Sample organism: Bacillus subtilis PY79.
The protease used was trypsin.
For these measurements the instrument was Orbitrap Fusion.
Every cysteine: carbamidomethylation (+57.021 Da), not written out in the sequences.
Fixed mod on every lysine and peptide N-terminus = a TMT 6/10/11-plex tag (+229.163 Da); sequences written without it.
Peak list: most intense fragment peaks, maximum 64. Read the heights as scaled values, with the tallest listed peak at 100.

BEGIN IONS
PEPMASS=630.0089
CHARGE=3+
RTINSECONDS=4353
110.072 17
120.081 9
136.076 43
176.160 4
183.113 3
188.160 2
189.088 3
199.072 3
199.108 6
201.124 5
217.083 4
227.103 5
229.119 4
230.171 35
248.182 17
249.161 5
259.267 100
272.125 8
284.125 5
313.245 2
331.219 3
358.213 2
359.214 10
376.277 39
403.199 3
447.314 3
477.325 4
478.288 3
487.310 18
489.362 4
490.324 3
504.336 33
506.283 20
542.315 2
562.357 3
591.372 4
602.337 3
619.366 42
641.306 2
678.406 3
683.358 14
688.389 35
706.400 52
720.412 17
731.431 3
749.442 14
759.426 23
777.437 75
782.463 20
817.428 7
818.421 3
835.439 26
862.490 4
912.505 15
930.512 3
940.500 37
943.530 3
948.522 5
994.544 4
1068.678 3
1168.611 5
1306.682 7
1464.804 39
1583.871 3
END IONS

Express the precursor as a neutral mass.
1887.005 Da, calculated as (m/z − 1.00728) × 3.

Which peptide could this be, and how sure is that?
EFLSAYIDTDQK - high

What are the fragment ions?
* 376.277 = y1
* 504.336 = y2
* 720.412 = y4
* 835.439 = y5
* 948.522 = y6
* 359.214 = b1
* 506.283 = b2
* 619.366 = b3
* 706.400 = b4
* 777.437 = b5
* 940.500 = b6
* 1168.611 = b8
* 487.310 = y2-NH3
* 602.337 = y3-NH3
* 817.428 = y5-H2O
* 930.512 = y6-H2O
* 683.358 = y10-NH3²⁺
* 688.389 = b4-H2O
* 759.426 = b5-H2O
* 331.219 = a1
* 478.288 = a2
* 591.372 = a3
* 678.406 = a4
* 749.442 = a5
* 912.505 = a6
* 183.113 = int LS-H2O
* 189.088 = int DT-CO
* 199.072 = int DT-H2O
* 201.124 = int LS
* 217.083 = int DT
* 229.119 = int ID
* 120.081 = Imm-F
* 136.076 = Imm-Y
* 230.171 = intact tag

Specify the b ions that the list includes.
b1, b2, b3, b4, b5, b6 and b8.

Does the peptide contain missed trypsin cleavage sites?
No missed sites.

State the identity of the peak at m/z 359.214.
m/z 359.214: b1, the first residue (E), charge 1+.